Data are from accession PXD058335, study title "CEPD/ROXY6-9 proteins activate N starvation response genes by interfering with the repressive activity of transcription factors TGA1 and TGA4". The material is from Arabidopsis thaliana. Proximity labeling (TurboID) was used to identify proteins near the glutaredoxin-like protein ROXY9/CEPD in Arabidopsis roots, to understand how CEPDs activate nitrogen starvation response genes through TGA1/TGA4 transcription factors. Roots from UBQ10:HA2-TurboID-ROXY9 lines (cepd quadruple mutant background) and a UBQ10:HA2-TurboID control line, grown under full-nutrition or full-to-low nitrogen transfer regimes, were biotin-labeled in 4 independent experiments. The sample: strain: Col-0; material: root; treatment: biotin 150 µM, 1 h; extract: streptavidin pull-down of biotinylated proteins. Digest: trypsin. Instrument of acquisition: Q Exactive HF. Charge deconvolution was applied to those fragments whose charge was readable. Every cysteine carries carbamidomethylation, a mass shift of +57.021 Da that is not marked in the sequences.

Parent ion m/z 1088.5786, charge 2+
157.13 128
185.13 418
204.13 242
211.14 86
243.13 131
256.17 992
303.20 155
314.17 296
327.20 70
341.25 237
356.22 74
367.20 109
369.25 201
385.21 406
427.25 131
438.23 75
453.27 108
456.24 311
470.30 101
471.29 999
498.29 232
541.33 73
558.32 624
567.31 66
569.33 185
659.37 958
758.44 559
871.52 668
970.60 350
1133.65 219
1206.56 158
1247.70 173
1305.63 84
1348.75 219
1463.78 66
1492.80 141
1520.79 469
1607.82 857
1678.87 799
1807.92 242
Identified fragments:
* 204.13 = y2
* 303.20 = y3
* 471.29 = y5
* 558.32 = y6
* 659.37 = y7
* 758.44 = y8
* 871.52 = y9
* 970.60 = y10
* 1133.65 = y11
* 1247.70 = y12
* 1348.75 = y13
* 1463.78 = y14
* 1520.79 = y15
* 1607.82 = y16
* 1678.87 = y17
* 1807.92 = y18
* 185.13 = b2
* 256.17 = b3
* 369.25 = b4
* 498.29 = b5
* 569.33 = b6
* 1206.56 = b12
* 1305.63 = b13
* 157.13 = a2
* 341.25 = a4
* 470.30 = a5
* 541.33 = a6
* 243.13 = int. LE
* 314.17 = int. ALE
* 385.21 = int. AALE
Putative peptide: LAALEASGS[+27.9949]TNYVLVTSPAVGK
Assignment confidence: leaning, 80%
Also possible: LAALEAS[+27.9949]GSTNYVLVTSPAVGK (doubtful, 10%)
The doubt is over which residue is modified.
Precursor neutral mass: 2175.143 Da